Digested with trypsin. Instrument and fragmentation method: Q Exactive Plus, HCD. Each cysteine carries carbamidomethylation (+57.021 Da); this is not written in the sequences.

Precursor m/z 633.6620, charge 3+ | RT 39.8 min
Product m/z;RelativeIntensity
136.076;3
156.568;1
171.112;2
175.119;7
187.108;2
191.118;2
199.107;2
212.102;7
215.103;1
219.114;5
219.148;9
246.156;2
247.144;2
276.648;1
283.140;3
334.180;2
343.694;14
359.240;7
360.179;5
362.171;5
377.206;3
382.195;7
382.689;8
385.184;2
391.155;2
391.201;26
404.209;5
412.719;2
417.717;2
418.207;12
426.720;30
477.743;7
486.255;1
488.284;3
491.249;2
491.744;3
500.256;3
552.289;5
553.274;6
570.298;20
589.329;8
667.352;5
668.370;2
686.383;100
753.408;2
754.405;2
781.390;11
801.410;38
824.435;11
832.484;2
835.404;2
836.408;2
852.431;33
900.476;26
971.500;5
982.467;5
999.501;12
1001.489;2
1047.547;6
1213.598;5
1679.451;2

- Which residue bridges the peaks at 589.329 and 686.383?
  Spacing 97.054 -> proline (P), residue mass 97.053.

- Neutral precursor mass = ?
  (m/z − 1.00728) × 3 = 1897.964 Da.

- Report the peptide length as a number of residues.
  A total of 17 residues.

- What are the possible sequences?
  - QLRGDPNAFVDPTELAR: 99%

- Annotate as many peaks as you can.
  m/z 175.119: y1
m/z 246.156: y2
m/z 359.240: y3
m/z 488.284: y4
m/z 589.329: y5
m/z 686.383: y6
m/z 343.694: y6²⁺
m/z 801.410: y7
m/z 900.476: y8
m/z 1047.547: y9
m/z 570.298: b5
m/z 667.352: b6
m/z 334.180: b6²⁺
m/z 781.390: b7
m/z 391.201: b7²⁺
m/z 852.431: b8
m/z 426.720: b8²⁺
m/z 999.501: b9
m/z 500.256: b9²⁺
m/z 1213.598: b11
m/z 668.370: y6-H2O
m/z 191.118: b3-NH3²⁺
m/z 552.289: b5-H2O
m/z 553.274: b5-NH3
m/z 276.648: b5-H2O²⁺
m/z 382.195: b7-H2O²⁺
m/z 382.689: b7-NH3²⁺
m/z 835.404: b8-NH3
m/z 417.717: b8-H2O²⁺
m/z 418.207: b8-NH3²⁺
m/z 982.467: b9-NH3
m/z 491.249: b9-H2O²⁺
m/z 491.744: b9-NH3²⁺
m/z 824.435: a8
m/z 971.500: a9
m/z 171.112: PT-CO internal
m/z 187.108: VD-CO internal
m/z 199.107: PT internal
m/z 212.102: PN internal
m/z 215.103: VD internal
m/z 219.114: AF internal
m/z 219.148: FV-CO internal
m/z 247.144: FV internal
m/z 283.140: PNA internal
m/z 362.171: FVD internal

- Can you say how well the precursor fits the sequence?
  Against the calculated m/z of 633.6622, the error is -0.2 ppm.